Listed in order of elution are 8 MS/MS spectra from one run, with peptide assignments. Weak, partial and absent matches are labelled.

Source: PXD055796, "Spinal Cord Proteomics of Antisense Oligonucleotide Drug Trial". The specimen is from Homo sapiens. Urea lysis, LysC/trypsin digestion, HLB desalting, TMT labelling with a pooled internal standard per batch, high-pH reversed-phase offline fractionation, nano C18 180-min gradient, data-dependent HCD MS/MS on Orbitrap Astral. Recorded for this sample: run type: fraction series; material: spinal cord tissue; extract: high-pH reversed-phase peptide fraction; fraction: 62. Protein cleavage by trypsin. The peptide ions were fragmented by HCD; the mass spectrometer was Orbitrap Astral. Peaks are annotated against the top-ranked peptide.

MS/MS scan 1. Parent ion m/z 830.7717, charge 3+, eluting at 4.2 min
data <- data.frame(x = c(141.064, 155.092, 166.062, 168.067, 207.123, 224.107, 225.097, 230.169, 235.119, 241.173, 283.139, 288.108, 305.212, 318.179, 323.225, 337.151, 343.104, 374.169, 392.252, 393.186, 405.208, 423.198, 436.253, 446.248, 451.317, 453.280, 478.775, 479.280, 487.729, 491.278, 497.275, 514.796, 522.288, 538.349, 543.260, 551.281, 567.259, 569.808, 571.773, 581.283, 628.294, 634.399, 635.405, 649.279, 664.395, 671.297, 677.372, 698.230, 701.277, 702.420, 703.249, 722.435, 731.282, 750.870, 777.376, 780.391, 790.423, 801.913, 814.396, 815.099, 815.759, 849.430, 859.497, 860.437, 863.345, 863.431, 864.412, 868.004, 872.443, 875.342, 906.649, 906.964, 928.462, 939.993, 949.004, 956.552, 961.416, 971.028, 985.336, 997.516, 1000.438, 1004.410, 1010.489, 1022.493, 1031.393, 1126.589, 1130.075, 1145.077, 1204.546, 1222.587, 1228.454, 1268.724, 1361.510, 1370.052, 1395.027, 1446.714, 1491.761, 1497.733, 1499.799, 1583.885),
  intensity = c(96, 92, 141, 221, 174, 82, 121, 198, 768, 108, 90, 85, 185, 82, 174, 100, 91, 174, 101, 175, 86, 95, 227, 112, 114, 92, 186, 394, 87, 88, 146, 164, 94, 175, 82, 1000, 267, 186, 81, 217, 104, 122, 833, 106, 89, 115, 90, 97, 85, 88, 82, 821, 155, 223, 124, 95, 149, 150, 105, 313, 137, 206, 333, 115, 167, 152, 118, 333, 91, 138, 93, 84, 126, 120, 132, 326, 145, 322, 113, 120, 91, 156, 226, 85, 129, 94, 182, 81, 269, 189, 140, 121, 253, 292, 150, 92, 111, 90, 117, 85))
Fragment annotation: 305.212 is cleaved tag | 393.186 is internal-APHS | 436.253 is b1 | 451.317 is y1 | 478.775 is y6²⁺ | 479.280 is y6²⁺ M+1 | 538.349 is y2 | 551.281 is b2 | 569.808 is y8-H2O²⁺ | 635.405 is y3 | 722.435 is y4 | 777.376 is b4 | 859.497 is y5 | 864.412 is b5 | 956.552 is y6
Proposed peptides:
  (+304.21)-MDPESERALQ(+0.98)APHSPSK(+304.21) as its M+1 isotope - 85%
  (+304.21)-MDPESERALQAPHSPSK(+304.21) as its M+2 isotope - 5%
The 1 Da shift has two readings: isotope or deamidation.

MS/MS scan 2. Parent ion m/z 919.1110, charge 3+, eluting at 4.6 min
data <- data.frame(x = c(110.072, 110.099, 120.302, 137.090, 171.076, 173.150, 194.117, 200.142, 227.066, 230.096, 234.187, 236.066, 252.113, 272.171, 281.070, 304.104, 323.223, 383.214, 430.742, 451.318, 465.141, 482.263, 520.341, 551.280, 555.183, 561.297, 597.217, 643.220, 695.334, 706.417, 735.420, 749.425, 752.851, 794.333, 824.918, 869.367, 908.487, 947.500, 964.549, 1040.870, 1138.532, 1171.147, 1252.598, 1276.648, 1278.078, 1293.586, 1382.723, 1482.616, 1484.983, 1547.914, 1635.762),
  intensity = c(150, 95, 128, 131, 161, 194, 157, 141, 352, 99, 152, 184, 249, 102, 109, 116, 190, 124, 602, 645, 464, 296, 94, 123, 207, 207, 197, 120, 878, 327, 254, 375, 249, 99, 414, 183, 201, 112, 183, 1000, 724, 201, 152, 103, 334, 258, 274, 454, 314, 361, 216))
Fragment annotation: 110.072 is imm. H | 451.318 is y1 | 551.280 is b2 | 695.334 is b10²⁺ | 749.425 is b4 | 1138.532 is y7 | 1252.598 is b9
Proposed peptides:
  (+304.21)-MDVVGTGQC(+57.02)HNIPC(+57.02)EEGDK(+304.21) as its M+1 isotope - 75%

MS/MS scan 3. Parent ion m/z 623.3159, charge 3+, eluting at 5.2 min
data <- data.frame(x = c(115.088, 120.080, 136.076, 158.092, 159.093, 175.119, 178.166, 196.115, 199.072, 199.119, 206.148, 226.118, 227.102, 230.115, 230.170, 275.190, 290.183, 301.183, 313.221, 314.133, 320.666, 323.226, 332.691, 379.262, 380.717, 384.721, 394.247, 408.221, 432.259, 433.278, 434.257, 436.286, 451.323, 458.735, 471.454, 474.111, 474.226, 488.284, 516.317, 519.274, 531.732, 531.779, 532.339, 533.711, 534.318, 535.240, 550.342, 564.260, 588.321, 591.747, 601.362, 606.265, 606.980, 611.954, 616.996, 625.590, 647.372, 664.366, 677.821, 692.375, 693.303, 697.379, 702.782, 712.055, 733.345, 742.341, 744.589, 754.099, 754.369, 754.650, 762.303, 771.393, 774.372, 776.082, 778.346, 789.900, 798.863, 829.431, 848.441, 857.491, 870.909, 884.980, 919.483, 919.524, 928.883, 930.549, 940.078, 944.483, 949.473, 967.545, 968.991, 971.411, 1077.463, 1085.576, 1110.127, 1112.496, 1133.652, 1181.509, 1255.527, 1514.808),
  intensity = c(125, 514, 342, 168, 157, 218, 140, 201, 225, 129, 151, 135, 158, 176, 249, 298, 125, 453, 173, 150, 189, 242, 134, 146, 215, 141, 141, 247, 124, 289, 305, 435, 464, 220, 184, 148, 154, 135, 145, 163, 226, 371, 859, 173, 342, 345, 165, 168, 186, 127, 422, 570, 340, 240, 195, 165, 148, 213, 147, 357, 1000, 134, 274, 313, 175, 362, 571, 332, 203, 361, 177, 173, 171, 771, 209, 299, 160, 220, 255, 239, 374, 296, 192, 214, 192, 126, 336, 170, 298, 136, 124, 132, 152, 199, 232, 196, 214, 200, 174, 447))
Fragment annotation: 158.092 is y1-NH3 | 175.119 is y1 | 433.278 is b1 | 532.339 is b2 | 606.265 is y5 | 664.366 is a3 | 692.375 is b3 | 693.303 is y6 | 919.483 is y8 | 949.473 is b5
Proposed peptides:
  (+304.21)-QVC(+57.02)EQLISGQMN(+0.98)R - 80%
  (+304.21)-QVC(+57.02)EQLISGQ(+0.98)MNR - 10%
Same sequence; the site is what is uncertain.

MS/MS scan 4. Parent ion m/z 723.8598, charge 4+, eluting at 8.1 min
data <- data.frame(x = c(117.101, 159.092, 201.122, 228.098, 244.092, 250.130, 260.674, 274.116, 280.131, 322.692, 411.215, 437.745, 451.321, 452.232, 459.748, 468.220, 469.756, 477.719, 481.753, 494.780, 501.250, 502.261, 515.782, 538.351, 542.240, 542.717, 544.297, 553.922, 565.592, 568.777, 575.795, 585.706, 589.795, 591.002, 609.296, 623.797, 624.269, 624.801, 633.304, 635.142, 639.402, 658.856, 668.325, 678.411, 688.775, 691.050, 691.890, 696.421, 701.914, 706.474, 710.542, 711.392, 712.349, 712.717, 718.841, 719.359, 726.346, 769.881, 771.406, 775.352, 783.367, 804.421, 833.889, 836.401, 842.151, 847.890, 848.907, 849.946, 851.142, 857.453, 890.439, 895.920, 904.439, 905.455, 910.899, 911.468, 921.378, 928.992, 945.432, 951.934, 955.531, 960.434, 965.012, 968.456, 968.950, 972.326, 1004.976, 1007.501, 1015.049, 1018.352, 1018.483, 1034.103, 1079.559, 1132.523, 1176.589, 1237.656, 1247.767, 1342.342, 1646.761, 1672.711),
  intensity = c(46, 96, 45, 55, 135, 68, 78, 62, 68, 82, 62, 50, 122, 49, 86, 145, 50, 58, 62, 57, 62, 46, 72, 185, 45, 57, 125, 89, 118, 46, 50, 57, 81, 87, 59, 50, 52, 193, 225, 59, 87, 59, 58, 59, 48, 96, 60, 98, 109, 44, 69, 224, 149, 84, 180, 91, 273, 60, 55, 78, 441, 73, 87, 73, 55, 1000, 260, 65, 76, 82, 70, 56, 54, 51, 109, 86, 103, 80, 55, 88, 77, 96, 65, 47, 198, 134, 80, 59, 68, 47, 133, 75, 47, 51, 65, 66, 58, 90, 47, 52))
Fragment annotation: 159.092 is imm. W | 244.092 is internal-NE | 260.674 is y2-H2O²⁺ | 274.116 is internal-SW | 451.321 is y1 | 459.748 is b5²⁺ | 469.756 is y6-NH3²⁺ | 538.351 is y2 | 589.795 is b7²⁺ | 624.801 is b8-NH3²⁺ | 633.304 is b8²⁺ | 639.402 is y3 | 678.411 is y4-H2O | 696.421 is y4 | 712.349 is y10-NH3²⁺ | 719.359 is precursor-NH3⁴⁺ | 726.346 is b9²⁺ | 783.367 is b10²⁺ | 847.890 is b11²⁺ | 848.907 is y12-NH3²⁺ | 895.920 is b12-NH3²⁺ | 904.439 is b12²⁺ | 955.531 is y6 | 960.434 is b13-NH3²⁺ | 968.950 is b13²⁺ | 1018.483 is b14²⁺
Proposed peptides:
  (+304.21)-INRDDEMSWNEIEVC(+57.02)GTSK(+304.21) as its M+1 isotope - 99%

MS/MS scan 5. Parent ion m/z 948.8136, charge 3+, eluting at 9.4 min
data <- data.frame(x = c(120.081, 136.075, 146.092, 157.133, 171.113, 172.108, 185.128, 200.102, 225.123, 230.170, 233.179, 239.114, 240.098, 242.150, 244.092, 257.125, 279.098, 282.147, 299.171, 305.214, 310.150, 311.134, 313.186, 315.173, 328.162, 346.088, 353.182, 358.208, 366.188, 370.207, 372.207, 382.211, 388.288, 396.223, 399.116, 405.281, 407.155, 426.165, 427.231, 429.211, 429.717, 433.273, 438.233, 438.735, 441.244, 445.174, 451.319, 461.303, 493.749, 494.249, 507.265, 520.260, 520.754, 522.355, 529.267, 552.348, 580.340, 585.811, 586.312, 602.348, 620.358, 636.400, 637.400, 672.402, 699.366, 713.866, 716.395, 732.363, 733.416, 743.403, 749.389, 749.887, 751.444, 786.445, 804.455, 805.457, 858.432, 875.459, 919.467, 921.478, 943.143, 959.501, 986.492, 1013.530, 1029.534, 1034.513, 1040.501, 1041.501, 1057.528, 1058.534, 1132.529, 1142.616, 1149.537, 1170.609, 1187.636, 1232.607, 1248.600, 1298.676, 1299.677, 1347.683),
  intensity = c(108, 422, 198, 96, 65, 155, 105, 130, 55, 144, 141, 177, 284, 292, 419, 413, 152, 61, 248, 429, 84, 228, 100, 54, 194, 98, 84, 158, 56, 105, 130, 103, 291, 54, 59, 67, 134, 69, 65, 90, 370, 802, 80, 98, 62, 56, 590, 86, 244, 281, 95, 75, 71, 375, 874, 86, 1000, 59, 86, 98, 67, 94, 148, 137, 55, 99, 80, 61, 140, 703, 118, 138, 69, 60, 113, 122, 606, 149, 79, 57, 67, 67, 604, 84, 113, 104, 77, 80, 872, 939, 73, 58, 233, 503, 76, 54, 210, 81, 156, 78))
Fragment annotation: 120.081 is imm. F | 136.075 is imm. Y | 157.133 is internal-AL-CO | 171.113 is internal-AV | 172.108 is internal-QA-CO | 185.128 is internal-AL | 200.102 is internal-QA | 242.150 is internal-LQ | 244.092 is internal-DQ | 257.125 is internal-QQ | 279.098 is internal-YD | 299.171 is internal-QAV | 305.214 is cleaved tag | 313.186 is internal-QAL | 328.162 is internal-QQA | 346.088 is internal-DDD | 370.207 is internal-LQQ | 399.116 is internal-DDAN(-17.03) | 405.281 is a1 | 407.155 is internal-YDQ | 426.165 is internal-FYD | 427.231 is internal-QQAV | 433.273 is b1 | 441.244 is internal-QALQ | 451.319 is y1 | 522.355 is y2 | 552.348 is a2 | 580.340 is b2 | 636.400 is y3 | 716.395 is y4-NH3 | 733.416 is y4 | 743.403 is b3 | 804.455 is y5 | 858.432 is b4 | 943.143 is precursor-NH3³⁺ | 986.492 is b5 | 1029.534 is a6 | 1034.513 is y7 | 1040.501 is b6-NH3 | 1041.501 is b6-NH3 M+1 | 1057.528 is b6 | 1058.534 is b6 M+1 | 1142.616 is a7 | 1149.537 is y8 | 1170.609 is b7 | 1248.600 is y9 | 1298.676 is b8 | 1347.683 is y10
Proposed peptides:
  (+304.21)-QFYDQALQQAVVDDDAN(-17.03)NAK(+304.21) - 50%
  (+304.21)-QFYDQALQQAVVDDDANN(-17.03)AK(+304.21) - 25%
Same sequence; the site is what is uncertain.

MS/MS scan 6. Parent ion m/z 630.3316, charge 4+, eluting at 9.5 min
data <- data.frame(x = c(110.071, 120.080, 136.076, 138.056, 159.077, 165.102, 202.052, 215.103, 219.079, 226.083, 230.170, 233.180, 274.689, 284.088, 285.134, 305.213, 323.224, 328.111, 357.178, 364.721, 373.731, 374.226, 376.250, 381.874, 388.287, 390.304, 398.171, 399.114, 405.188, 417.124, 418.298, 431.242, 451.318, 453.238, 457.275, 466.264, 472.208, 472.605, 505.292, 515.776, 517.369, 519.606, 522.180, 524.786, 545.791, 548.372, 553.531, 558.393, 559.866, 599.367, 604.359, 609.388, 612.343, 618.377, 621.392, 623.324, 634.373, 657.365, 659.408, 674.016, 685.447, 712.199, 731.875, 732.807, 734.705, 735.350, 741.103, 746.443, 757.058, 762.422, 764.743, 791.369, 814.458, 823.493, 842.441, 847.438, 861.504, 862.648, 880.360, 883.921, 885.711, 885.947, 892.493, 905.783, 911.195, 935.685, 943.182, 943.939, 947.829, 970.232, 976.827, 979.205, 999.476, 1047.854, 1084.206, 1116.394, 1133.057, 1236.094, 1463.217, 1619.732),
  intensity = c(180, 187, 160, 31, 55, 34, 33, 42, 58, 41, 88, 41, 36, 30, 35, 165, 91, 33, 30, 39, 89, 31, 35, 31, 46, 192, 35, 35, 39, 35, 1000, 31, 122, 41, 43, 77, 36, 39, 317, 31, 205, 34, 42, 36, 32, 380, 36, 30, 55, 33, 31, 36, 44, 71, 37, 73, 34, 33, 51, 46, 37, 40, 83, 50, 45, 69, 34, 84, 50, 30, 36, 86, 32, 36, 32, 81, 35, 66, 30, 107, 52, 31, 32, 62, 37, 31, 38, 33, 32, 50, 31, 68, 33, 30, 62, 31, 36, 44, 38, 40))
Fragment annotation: 120.080 is imm. F | 136.076 is imm. Y | 274.689 is y2²⁺ | 305.213 is cleaved tag | 357.178 is internal-NEI | 376.250 is b1 | 451.318 is y1 | 505.292 is b2 | 522.180 is internal-EDYN | 548.372 is y2 | 618.377 is b3 | 659.408 is y3-NH3 | 823.493 is y4
Proposed peptides:
  (+304.21)-AEIQNAEDYNEIFQPK(+304.21) as its M+1 isotope - 65%
  (+304.21)-AEIQNAEDYN(+0.98)EIFQPK(+304.21) - 5%
The 1 Da shift has two readings: isotope or deamidation.

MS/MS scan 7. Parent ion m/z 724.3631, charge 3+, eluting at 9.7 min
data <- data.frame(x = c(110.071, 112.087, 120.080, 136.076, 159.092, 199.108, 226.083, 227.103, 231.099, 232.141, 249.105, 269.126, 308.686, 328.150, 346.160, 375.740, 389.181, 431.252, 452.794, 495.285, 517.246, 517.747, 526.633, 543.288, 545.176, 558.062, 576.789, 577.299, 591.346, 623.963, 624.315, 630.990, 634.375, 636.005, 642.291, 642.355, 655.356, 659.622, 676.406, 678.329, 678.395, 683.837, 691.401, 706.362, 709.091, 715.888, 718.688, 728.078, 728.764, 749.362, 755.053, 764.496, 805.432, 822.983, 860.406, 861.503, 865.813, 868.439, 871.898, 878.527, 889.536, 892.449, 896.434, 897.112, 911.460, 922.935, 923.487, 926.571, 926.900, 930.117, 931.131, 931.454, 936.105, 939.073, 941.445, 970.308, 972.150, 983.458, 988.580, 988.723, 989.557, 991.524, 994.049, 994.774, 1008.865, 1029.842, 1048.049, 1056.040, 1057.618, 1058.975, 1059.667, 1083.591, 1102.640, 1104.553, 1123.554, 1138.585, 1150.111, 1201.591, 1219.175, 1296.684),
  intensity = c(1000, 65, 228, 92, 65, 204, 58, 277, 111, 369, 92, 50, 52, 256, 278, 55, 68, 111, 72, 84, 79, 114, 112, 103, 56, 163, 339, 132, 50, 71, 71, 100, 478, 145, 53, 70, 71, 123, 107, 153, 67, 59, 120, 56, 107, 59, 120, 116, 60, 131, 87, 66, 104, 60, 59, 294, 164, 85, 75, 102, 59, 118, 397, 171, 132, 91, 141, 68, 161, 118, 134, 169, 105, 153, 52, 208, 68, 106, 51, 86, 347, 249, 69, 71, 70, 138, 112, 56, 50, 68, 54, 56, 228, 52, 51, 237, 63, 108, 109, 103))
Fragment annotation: 110.071 is imm. H | 112.087 is imm. R-NH3 | 120.080 is imm. F | 136.076 is imm. Y | 232.141 is y2 | 517.246 is b6²⁺ | 543.288 is y5 | 642.355 is y6 | 678.329 is b3 | 683.837 is b9²⁺ | 718.688 is precursor-NH3³⁺ | 749.362 is b4 | 805.432 is y7 | 860.406 is y15-H2O²⁺ | 868.439 is a5 | 892.449 is y8 | 896.434 is b5 | 991.524 is y9 | 1138.585 is y10
Proposed peptides:
  (+304.21)-EEDAFHFVSYVPVN(+0.98)GR - 98%

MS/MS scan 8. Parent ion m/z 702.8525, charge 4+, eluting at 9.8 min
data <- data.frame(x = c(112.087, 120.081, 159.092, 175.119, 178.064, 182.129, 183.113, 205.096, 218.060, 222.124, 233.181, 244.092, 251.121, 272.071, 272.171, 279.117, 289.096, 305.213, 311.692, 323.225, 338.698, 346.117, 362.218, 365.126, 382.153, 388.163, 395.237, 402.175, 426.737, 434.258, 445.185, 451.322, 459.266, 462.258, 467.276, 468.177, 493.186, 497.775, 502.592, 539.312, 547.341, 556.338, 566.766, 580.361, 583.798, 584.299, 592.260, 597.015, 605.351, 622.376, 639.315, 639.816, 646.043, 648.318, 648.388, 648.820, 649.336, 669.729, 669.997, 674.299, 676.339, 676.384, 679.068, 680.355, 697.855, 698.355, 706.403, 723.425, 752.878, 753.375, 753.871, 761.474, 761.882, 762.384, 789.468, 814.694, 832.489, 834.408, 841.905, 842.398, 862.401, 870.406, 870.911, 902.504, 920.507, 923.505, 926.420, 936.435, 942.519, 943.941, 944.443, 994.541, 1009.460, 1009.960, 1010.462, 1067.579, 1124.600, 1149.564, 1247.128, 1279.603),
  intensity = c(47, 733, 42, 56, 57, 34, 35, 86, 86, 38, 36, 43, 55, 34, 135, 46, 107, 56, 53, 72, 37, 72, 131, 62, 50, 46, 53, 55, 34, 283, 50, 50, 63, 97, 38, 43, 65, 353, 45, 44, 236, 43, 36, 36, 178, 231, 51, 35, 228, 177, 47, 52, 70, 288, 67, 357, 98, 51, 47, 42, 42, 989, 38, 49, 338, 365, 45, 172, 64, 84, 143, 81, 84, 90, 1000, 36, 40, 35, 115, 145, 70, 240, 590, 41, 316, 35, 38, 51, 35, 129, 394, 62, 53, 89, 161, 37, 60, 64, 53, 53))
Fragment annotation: 112.087 is imm. R-NH3 | 120.081 is imm. F | 175.119 is y1 | 205.096 is internal-FG | 218.060 is internal-GC(+57.02) | 244.092 is internal-GDA | 251.121 is internal-MF-CO | 272.171 is y2 | 279.117 is internal-MF | 289.096 is internal-C(+57.02)Q | 305.213 is cleaved tag | 311.692 is y5²⁺ | 346.117 is internal-GC(+57.02)Q | 362.218 is y6²⁺ | 365.126 is internal-FGC(+57.02) | 388.163 is internal-C(+57.02)QV | 426.737 is y7²⁺ | 434.258 is b1 | 445.185 is internal-GC(+57.02)QV | 462.258 is y8²⁺ | 493.186 is internal-FGC(+57.02)Q | 497.775 is y9²⁺ | 547.341 is b2 | 583.798 is y11²⁺ | 584.299 is y11²⁺ M+1 | 605.351 is y5-NH3 | 622.376 is y5 | 639.315 is y12-H2O²⁺ | 639.816 is y12-NH3²⁺ | 648.318 is y12²⁺ | 648.388 is a3 | 648.820 is y12²⁺ M+1 | 676.384 is b3 | 697.855 is y13²⁺ | 698.355 is y13²⁺ M+1 | 706.403 is y6-NH3 | 723.425 is y6 | 752.878 is y14-H2O²⁺ | 753.375 is y14-NH3²⁺ | 753.871 is y14-NH3²⁺ M+1 | 761.474 is a4 | 761.882 is y14²⁺ | 762.384 is y14²⁺ M+1 | 789.468 is b4 | 841.905 is y15²⁺ | 870.406 is y16²⁺ | 870.911 is y16²⁺ M+1 | 902.504 is b5-H2O | 920.507 is b5 | 923.505 is y8 | 943.941 is y17²⁺ | 944.443 is y17²⁺ M+1 | 994.541 is y9 | 1009.460 is y18²⁺ | 1009.960 is y18²⁺ M+1 | 1010.462 is y18²⁺ M+2 | 1067.579 is b6 | 1124.600 is b7 | 1149.564 is y11-NH3
Proposed peptides:
  (+304.21)-ELELMFGC(+57.02)QVEGDAAETPPRPR as its M+2 isotope - 99%